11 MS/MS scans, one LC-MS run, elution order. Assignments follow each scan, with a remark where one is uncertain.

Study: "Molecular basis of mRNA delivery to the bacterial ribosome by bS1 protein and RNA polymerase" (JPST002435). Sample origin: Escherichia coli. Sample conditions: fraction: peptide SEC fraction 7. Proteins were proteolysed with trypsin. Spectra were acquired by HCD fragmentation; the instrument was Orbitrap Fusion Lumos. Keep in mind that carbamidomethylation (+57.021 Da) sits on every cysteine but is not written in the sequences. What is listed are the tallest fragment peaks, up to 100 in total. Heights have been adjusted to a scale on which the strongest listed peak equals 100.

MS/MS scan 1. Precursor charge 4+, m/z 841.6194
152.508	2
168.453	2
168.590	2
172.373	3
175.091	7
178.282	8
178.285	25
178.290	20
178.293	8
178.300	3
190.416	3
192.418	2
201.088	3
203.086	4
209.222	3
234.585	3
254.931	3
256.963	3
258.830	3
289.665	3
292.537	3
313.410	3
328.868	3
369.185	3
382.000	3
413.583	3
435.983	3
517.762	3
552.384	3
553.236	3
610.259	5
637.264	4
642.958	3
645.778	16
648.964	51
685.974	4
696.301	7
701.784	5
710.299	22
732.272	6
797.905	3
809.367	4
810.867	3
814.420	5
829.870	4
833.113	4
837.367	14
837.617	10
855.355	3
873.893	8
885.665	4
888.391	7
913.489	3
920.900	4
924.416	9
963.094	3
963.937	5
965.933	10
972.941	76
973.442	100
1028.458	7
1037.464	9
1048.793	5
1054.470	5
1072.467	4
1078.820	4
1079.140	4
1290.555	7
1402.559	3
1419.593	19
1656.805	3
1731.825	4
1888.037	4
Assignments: y7 814.42 | y8 +V 913.49 | y14^2 809.37 | y15^2 +E 873.89 | y16^2 +T 924.42 | y17^2 +P 972.94 | y17^3 648.96 | y18^2 +E 1037.46 | y27^3 1054.47 | b2 +MA 203.09 | b9^2 553.24 | b10^2 +N 610.26 | b11 +A 1290.56 | b11^2 645.78 | b12 +E 1419.59 | b12^2 710.30 | y17-H2O^2 963.94 | y18-H2O^2 1028.46 | b11-NH3^2 637.26 | b12-NH3 1402.56 | b12-NH3^2 701.78 | a2 175.09 | precursor-NH3^4 837.37 | int. AE 201.09 | precursor-NH3^4+i 837.62 | y17^2+i 973.44
Best hit: MAEENKWTDNAEPTEDSSDYHVTTSQHAR[+14.0157], 0.35; other, 0.65

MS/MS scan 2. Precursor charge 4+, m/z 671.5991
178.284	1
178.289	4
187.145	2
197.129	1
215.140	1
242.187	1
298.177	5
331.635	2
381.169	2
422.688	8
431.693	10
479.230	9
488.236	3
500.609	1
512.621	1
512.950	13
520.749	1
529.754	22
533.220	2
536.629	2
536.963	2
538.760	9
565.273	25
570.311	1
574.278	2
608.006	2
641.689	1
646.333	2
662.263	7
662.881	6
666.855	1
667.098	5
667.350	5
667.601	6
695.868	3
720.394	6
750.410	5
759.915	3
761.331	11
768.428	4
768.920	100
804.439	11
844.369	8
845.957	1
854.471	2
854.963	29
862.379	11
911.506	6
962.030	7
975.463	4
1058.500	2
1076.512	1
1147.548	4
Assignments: none made
Best hit: unknown

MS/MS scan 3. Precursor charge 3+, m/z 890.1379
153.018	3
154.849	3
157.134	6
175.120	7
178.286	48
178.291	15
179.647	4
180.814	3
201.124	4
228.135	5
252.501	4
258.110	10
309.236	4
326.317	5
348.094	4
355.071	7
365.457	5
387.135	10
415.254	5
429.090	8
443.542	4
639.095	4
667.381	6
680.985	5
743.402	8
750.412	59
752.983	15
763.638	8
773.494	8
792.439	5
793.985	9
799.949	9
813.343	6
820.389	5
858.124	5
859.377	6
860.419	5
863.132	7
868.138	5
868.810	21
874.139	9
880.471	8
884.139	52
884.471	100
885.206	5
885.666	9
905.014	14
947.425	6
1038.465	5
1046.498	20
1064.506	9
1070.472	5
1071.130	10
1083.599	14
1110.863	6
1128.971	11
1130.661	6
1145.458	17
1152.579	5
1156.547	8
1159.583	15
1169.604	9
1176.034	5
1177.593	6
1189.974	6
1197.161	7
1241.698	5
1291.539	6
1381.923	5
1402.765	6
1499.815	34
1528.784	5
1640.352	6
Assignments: y1 +R 175.12 | y7 773.49 | y10 +NDK 1130.66 | y12 +E[+14.0157]E 1402.77 | y13 +P 1499.82 | y13^2 750.41 | y14^2 +V 799.95 | y16^2 +PL 905.01 | y20^2 1083.60 | y22^2 +QV 1197.16 | b11 1169.60 | y11-H2O 1241.70 | b3-NH3 387.14 | b11-NH3 1152.58 | precursor-CH4SO^3 868.81 | precursor-H2O^3 884.14 | precursor-NH3^3 884.47 | int. TV 201.12 | int. QV 228.14
Best hit: QM[+15.9949]QVGGKDPLVPE[+14.0157]ENDKTTVIALR, 0.25; QM[+15.9949]QVGGKDPLVPEE[+14.0157]NDKTTVIALR, 0.15; other, 0.60

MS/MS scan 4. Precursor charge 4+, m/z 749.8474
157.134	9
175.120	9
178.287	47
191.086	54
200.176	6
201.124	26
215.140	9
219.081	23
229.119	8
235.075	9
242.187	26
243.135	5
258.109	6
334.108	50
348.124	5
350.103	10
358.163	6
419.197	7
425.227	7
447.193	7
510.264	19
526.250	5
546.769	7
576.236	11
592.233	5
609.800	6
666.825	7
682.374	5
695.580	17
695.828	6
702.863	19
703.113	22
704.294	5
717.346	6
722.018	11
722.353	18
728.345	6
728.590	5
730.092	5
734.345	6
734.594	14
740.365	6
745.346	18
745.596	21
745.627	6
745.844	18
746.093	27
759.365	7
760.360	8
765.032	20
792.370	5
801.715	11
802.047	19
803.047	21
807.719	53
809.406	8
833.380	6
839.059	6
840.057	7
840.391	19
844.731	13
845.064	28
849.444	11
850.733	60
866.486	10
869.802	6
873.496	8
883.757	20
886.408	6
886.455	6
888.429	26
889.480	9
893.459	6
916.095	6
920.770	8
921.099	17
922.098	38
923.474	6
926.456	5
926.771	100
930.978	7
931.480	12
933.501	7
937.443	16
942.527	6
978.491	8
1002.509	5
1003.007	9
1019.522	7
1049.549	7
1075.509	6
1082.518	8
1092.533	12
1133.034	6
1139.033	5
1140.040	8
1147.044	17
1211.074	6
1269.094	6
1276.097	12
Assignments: y1 +R 175.12 | y7 849.44 | y7^2 425.23 | y8 +E 978.49 | y9 +N 1092.53 | y9^2 546.77 | y15^2 930.98 | y16^2 +E[+14.0157] 1002.51 | y17^2 +C 1082.52 | y17^3 722.02 | y18^2 +E 1147.04 | y18^3 765.03 | y19^2 +Q 1211.07 | y19^3 807.72 | y20^3 +E 850.73 | y21^3 +L 888.43 | y22^3 +D 926.77 | b2 +SM 219.08 | b3 +D 334.11 | b4 +L 447.19 | b5 +E 576.24 | b6 +Q 704.29 | y9-NH3 1075.51 | a2 191.09 | a4 419.20 | precursor-H2O^4 745.35 | precursor-NH3^4 745.60 | int. DL-CO 201.12 | int. LE-CO 215.14 | int. DL 229.12 | int. LE 243.14 | int. EQ 258.11 | int. DLE 358.16 | y17^3+i 722.35 | precursor-NH3^4+i 745.84 | precursor-NH3^4+2i 746.09 | y15^2+i 931.48 | y16^2+i 1003.01
Best hit: SMDLEQECE[+14.0157]QLREELNETNSE[+14.0157]TKR, 0.60; SMDLEQECE[+14.0157]QLREELNETNSETK[+14.0157]R, 0.05; SMDLEQECEQLRE[+14.0157]ELNETNSE[+14.0157]TKR, 0.05; SMDLEQECEQLREE[+14.0157]LNETNSE[+14.0157]TKR, 0.05; other, 0.25

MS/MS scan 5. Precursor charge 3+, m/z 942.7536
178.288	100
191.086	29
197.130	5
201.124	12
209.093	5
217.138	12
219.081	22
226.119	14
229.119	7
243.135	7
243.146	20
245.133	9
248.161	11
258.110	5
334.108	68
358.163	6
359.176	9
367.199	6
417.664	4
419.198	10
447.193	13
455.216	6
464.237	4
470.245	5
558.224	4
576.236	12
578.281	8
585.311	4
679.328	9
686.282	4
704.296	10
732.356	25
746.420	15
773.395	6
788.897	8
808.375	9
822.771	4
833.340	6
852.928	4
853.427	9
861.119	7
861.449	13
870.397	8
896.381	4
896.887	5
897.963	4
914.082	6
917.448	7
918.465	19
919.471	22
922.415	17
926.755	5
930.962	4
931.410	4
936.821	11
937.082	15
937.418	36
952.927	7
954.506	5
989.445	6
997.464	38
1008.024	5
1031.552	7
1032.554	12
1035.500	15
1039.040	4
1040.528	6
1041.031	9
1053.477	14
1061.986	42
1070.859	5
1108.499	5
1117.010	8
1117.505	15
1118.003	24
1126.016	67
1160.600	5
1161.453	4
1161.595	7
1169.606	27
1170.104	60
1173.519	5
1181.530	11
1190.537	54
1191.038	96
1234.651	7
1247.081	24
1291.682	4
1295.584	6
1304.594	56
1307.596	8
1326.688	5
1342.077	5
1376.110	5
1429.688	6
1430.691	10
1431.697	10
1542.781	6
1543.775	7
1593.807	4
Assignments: y2 +TK 248.16 | y4 +SE 464.24 | y5 +N 578.28 | y6 +T 679.33 | y7 +E 808.38 | y8 +N 922.42 | y9 +L 1035.50 | y11 +EE[+14.0157] 1307.60 | y12^2 +R 732.36 | y13^2 +L 788.90 | y14^2 +Q 852.93 | y15^2 +E 917.45 | y16^2 +C 997.46 | y17^2 +E 1061.99 | y18^2 +Q 1126.02 | y19^2 +E 1190.54 | y20^2 +L 1247.08 | y21^2 +D 1304.59 | b2 +SM 219.08 | b3 +D 334.11 | b4 +L 447.19 | b5 +E 576.24 | b6 +Q 704.30 | b7 +E 833.34 | b14^2 896.38 | b15^2 +L 952.93 | y17-NH3^2 1053.48 | y18-H2O^2 1117.01 | y18-NH3^2 1117.51 | y19-H2O^2 1181.53 | y21-H2O^2 1295.58 | b5-H2O 558.22 | b6-H2O 686.28 | a2 191.09 | a4 419.20 | precursor-NH3^3 937.08 | int. DL-CO 201.12 | int. DL 229.12 | int. LE 243.14 | int. EQ 258.11 | int. DLE 358.16 | b14^2+i 896.89 | precursor-NH3^3+i 937.42 | y18-NH3^2+i 1118.00 | y19^2+i 1191.04
Best hit: SMDLEQECEQLREE[+14.0157]LNETNSETK, 0.45; SMDLEQECEQLRE[+14.0157]ELNETNSETK, 0.40; other, 0.15

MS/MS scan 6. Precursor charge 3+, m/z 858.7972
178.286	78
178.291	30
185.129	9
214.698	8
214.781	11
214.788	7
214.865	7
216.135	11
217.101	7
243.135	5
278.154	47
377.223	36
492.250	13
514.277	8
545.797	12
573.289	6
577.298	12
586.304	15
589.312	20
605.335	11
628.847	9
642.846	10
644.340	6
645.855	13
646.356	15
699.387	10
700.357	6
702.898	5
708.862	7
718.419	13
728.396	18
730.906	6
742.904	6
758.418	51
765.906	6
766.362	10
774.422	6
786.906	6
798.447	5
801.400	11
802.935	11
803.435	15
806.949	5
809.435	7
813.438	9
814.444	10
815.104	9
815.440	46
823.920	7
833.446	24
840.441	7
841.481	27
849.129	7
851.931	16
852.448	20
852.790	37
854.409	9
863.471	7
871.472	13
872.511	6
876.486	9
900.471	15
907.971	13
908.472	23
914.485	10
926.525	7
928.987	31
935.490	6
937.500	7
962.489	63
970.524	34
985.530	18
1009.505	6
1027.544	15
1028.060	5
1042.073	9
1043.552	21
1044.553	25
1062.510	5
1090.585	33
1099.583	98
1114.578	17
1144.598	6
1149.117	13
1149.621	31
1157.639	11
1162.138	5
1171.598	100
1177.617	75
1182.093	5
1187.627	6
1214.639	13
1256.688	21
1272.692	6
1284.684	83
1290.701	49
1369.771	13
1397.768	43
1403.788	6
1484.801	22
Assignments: none made
Best hit: no reliable match

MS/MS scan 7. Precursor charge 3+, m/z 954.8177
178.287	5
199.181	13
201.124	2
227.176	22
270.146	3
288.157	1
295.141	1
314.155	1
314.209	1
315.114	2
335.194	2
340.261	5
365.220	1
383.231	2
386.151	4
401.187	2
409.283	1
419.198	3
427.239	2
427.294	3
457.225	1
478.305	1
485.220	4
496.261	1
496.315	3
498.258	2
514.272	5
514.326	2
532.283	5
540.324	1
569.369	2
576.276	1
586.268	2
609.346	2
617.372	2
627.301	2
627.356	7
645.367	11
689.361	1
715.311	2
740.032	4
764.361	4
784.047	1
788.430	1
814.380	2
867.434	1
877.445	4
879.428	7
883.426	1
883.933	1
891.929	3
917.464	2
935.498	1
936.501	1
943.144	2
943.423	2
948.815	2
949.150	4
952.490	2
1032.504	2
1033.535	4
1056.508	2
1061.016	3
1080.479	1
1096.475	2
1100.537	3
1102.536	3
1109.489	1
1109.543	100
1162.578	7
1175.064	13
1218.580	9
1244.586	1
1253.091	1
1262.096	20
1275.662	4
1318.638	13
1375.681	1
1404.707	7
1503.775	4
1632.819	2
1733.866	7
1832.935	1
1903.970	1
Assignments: none made
Best hit: no reliable match

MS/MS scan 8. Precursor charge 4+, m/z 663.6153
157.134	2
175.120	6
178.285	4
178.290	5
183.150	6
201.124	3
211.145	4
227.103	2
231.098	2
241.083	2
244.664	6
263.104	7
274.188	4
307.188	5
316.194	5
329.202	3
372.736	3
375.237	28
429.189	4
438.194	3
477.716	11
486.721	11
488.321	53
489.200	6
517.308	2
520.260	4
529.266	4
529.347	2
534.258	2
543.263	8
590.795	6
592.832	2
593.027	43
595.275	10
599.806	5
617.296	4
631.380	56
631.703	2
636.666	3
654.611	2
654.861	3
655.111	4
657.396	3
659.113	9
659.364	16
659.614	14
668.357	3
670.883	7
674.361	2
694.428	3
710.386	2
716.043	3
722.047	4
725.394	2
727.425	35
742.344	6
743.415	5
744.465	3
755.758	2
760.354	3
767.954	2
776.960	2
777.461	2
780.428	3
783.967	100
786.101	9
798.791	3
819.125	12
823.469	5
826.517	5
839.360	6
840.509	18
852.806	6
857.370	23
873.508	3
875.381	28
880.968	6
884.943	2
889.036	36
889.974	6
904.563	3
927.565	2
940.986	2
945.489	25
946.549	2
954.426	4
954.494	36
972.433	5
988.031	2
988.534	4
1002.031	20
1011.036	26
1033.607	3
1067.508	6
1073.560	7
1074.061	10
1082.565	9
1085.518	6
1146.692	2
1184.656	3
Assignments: none made
Best hit: unidentified

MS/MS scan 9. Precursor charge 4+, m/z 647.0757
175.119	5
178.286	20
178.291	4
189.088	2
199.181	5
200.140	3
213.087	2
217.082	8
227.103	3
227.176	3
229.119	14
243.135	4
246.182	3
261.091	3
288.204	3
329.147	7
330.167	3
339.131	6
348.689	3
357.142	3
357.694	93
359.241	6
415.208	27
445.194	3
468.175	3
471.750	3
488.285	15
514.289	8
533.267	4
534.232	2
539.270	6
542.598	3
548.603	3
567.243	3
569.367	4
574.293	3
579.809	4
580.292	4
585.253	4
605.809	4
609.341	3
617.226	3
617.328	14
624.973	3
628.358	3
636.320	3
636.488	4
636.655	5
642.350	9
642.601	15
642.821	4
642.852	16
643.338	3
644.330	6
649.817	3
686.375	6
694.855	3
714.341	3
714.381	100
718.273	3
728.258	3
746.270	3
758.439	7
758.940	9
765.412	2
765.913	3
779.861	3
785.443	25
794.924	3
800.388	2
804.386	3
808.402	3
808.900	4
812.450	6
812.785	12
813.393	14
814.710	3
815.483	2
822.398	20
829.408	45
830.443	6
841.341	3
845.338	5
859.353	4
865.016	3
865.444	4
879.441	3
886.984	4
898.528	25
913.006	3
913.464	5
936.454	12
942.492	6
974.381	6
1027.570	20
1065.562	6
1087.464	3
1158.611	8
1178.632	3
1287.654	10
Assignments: y1 +R 175.12 | y2 +I 288.20 | y3 +A 359.24 | y4 +E 488.29 | y5 +E 617.33 | y6 +P 714.38 | y6^2 357.69 | y7 +D 829.41 | y7^2 415.21 | y8 +I 942.49 | y8^2 471.75 | y12^2 649.82 | y13^2 +E 714.34 | y14^2 +M 779.86 | b2 +TD 217.08 | b3 +L 330.17 | b4 +D 445.19 | b6 +KL 686.38 | b7 +V 785.44 | b8 +I 898.53 | b9 +E 1027.57 | b9^2 514.29 | b10 +M 1158.61 | b10^2 579.81 | b11 +E 1287.65 | b11^2 644.33 | b12^2 +T 694.86 | b15^2 +N[-17.0265]GT 822.40 | b17^2 +ID 936.45 | y6-H2O^2 348.69 | b15-H2O^2 813.39 | a2 189.09 | precursor-NH3^4 642.82 | int. DP 213.09 | int. PE 227.10 | int. DL 229.12 | int. IE 243.14 | int. EM 261.09 | int. TN[-17.0265]GT 357.14
Best hit: TDLDKLVIEMETN[-17.0265]GTIDPEEAIR, 0.70; other, 0.30

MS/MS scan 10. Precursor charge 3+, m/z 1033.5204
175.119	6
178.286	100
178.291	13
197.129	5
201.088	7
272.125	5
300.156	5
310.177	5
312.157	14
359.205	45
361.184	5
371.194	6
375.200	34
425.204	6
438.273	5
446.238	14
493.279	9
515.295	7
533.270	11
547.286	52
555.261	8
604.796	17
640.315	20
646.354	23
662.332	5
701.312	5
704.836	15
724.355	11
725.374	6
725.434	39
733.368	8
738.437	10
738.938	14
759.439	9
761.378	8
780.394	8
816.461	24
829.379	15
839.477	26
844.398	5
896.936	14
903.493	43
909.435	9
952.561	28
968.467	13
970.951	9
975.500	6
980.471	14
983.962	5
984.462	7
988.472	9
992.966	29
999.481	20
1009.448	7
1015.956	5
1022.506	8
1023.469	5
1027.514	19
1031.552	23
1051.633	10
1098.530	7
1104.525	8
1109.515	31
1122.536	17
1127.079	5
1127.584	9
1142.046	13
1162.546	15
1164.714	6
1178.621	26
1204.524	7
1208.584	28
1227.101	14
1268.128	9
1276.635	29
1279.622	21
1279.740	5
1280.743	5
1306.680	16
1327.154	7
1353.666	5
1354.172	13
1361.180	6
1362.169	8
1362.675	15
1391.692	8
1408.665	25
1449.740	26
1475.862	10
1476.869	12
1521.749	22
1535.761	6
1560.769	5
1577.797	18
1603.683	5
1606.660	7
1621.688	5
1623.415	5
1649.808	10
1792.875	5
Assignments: y1 +R 175.12 | y3 +GE[+14.0157] 375.20 | y4 +A 446.24 | y5 +T 547.29 | y6 +V 646.35 | y7 +L 759.44 | y8 +G 816.46 | y9 +S 903.49 | y10 +Q 1031.55 | y11 +F 1178.62 | y12 +Q 1306.68 | y13 +E[+14.0157] 1449.74 | y13^2 725.37 | y14 +Q 1577.80 | b4 493.28 | b7 +SEA 780.39 | b8 +E 909.44 | b9 +A 980.47 | b10 +E 1109.52 | b10^2 555.26 | b11 +V 1208.58 | b11^2 604.80 | b12 +A 1279.62 | b12^2 640.32 | b13 +E 1408.67 | b13^2 704.84 | b14 +I 1521.75 | b14^2 761.38 | b15 +Q 1649.81 | b16 +E[+14.0157] 1792.88 | b16^2 896.94 | b19^2 +QFQ 1098.53 | b20^2 +S 1142.05 | b22^2 +GL 1227.10 | b23^2 +V 1276.64 | b24^2 +T 1327.15 | b25^2 +A 1362.68 | y14-NH3 1560.77 | b23-NH3^2 1268.13 | b25-H2O^2 1353.67 | b25-NH3^2 1354.17 | precursor-H2O^3 1027.51 | int. EA 201.09 | int. QE[+14.0157] 272.13 | int. AEV 300.16 | int. EIQ 371.19
Best hit: HEIISEAEAEVAEIQE[+14.0157]QFQSGLVTAGE[+14.0157]R, 0.90

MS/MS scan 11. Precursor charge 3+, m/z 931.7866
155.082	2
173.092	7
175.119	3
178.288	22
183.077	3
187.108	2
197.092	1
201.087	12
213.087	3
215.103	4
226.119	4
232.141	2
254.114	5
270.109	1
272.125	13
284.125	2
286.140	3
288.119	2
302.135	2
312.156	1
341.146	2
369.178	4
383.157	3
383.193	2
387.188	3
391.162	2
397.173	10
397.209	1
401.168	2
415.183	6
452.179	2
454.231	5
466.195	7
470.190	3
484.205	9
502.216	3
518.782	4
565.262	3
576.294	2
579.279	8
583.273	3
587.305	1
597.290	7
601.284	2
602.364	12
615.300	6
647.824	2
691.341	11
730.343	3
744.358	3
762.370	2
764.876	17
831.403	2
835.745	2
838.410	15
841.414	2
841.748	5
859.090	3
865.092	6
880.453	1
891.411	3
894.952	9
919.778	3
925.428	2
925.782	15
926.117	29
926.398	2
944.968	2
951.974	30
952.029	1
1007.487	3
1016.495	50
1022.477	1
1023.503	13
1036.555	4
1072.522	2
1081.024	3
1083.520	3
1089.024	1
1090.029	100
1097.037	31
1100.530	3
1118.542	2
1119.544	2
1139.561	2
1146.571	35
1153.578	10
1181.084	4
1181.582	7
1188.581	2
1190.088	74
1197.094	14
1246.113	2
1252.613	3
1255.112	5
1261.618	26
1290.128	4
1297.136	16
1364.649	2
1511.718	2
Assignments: y1 +R 175.12 | y2 +G 232.14 | y6 602.36 | y8 +YD 880.45 | y9 +R 1036.56 | y9^2 518.78 | y10^2 +D 576.29 | y11^2 +E[+14.0157] 647.82 | y12^2 +S 691.34 | y13^2 +F 764.88 | y14^2 +F 838.41 | y15^2 +L 894.95 | y16^2 +N 951.97 | y17^2 +E 1016.50 | y18^2 +F 1090.03 | y19^2 +L 1146.57 | y20^2 +S 1190.09 | y21^2 +E[+14.0157] 1261.62 | y21^3 841.41 | y22^2 +A 1297.14 | y22^3 865.09 | b2 +EA 201.09 | b3 +A 272.13 | b4 +E[+14.0157] 415.18 | b5 +S 502.22 | b6 +L 615.30 | b7 +F 762.37 | b8 +E 891.41 | b10 +NL 1118.54 | y12-NH3 1364.65 | y13-NH3 1511.72 | y17-H2O^2 1007.49 | y18-H2O^2 1081.02 | y20-H2O^2 1181.08 | y20-NH3^2 1181.58 | y21-H2O^2 1252.61 | b2-H2O 183.08 | b3-H2O 254.11 | b4-H2O 397.17 | b5-H2O 484.21 | b6-H2O 597.29 | b7-H2O 744.36 | b10-H2O 1100.53 | a2 173.09 | a4 387.19 | a6 587.31 | precursor-H2O^3 925.78 | precursor-NH3^3 926.12 | int. AE[+14.0157]-CO 187.11 | int. AE[+14.0157]-H2O 197.09 | int. AE[+14.0157] 215.10 | int. AE[+14.0157]S-H2O 284.13 | int. AAE[+14.0157] 286.14 | int. AE[+14.0157]S 302.14 | int. FEN 391.16 | y21^3+i 841.75 | b10+i 1119.54
Best hit: EAAE[+14.0157]SLFENLFFSE[+14.0157]DRYDLSAVGR, 0.85; other, 0.15